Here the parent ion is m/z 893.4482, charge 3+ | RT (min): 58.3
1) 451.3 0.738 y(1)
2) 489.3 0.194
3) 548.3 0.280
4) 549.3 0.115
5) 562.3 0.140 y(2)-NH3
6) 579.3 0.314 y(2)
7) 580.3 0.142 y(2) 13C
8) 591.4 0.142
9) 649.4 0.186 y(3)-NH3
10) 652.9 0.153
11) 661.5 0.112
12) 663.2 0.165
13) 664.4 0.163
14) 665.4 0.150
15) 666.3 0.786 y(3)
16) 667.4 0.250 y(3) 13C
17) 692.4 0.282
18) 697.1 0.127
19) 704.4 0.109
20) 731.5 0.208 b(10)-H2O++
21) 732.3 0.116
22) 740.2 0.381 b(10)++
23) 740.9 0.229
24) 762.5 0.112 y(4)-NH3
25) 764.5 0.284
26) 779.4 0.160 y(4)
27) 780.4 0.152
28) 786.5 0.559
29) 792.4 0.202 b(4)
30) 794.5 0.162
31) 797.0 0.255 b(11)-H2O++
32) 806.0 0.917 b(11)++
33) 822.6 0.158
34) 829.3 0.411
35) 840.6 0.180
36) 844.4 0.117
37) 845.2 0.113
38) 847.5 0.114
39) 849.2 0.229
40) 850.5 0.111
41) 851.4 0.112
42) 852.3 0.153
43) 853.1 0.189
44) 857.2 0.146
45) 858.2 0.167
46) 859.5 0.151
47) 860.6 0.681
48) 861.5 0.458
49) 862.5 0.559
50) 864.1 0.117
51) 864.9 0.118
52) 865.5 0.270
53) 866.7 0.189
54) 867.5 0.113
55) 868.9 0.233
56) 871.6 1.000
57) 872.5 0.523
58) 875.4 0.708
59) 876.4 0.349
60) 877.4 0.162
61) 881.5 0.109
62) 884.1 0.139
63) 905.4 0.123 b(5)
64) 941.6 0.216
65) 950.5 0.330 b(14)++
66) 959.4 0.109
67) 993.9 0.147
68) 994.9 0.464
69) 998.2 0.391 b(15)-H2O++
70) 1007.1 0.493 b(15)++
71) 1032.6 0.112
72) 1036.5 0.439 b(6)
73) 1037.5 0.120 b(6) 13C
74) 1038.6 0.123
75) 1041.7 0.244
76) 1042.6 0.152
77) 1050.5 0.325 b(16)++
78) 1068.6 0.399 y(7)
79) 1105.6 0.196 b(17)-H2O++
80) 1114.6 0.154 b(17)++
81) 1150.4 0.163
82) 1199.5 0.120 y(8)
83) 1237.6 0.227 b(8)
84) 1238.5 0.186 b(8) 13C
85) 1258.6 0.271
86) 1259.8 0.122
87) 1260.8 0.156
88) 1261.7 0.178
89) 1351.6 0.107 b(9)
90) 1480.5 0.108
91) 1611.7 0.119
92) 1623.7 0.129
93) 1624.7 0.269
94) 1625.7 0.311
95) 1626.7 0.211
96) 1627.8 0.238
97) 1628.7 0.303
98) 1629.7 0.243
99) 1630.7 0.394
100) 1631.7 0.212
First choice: (tmtpro)-TQEELMNSNQMSSDLSQK(tmtpro) 0.99
Modified residues: a TMTpro tag on the N-terminus and a TMTpro tag on K18
Share of listed intensity explained: 34%
Bond coverage: 11 of 17
From protein: Golgin subfamily A member 1 (GOLGA1, Q92805)
Position in protein: 212-229
Species: Homo sapiens
Observed mass: 2677.323 Da

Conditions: Source organism: Homo sapiens. Sample details: material: retina (macular punch inferior to fovea); mixed in multiplex: post-mortem interval 12 h and 18 h, 7 donors; fraction: high pH fraction 22% acetonitrile. Protease: trypsin. The measurements used Orbitrap Eclipse as the mass spectrometer and CID for fragmentation. Low-resolution MS/MS; allow 0.5 m/z on fragment masses.